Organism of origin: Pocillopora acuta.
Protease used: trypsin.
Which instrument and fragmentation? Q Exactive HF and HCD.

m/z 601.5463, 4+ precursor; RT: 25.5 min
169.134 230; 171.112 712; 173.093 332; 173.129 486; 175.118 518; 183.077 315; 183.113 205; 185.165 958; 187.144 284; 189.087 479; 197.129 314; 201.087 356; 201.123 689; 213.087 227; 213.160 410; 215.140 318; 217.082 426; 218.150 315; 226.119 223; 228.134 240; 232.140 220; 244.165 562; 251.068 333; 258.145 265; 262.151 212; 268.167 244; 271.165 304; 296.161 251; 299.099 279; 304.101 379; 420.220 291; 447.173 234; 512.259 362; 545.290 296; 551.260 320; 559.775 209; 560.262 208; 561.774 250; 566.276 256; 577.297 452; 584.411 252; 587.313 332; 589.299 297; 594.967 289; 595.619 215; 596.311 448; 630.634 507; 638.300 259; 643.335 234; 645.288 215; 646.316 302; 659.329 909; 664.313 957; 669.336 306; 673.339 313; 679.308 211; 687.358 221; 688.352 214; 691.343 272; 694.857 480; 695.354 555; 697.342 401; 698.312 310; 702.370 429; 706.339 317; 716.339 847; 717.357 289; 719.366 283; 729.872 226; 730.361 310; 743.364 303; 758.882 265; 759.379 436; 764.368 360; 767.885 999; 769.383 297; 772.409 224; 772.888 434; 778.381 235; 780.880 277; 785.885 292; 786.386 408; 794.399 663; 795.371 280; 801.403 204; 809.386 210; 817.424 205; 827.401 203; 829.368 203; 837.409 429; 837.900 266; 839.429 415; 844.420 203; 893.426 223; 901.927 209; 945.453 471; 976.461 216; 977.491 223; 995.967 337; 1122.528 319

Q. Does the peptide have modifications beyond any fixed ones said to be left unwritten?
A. No reportable modification.

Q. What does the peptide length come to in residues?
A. The peptide is 21 residues long.

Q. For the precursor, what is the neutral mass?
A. 2402.156 Da. Working: subtract the proton mass 1.00728 from the m/z, then multiply by 4.

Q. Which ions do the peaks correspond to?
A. 702.370 is y6 | 839.429 is y7 | 420.220 is y7^2 | 566.276 is y9^2 | 716.339 is y12^2 | 772.888 is y13^2 | 837.409 is y14^2 | 901.927 is y15^2 | 945.453 is y16^2 | 630.634 is y16^3 | 995.967 is y17^2 | 664.313 is y17^3 | 697.342 is y18^3 | 201.087 is b2 | 730.361 is b7 | 258.145 is y2-NH3 | 764.368 is y13-NH3^2 | 893.426 is y15-NH3^2 | 183.077 is b2-H2O | 296.161 is b3-H2O | 173.093 is a2 | 447.173 is internal TSEE

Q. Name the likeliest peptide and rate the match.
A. EAIVTSEEIGKDYEHVEAQQK - very strong, 99%

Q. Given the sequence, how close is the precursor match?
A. The deviation from the calculated m/z of 601.5473 is -1.7 ppm.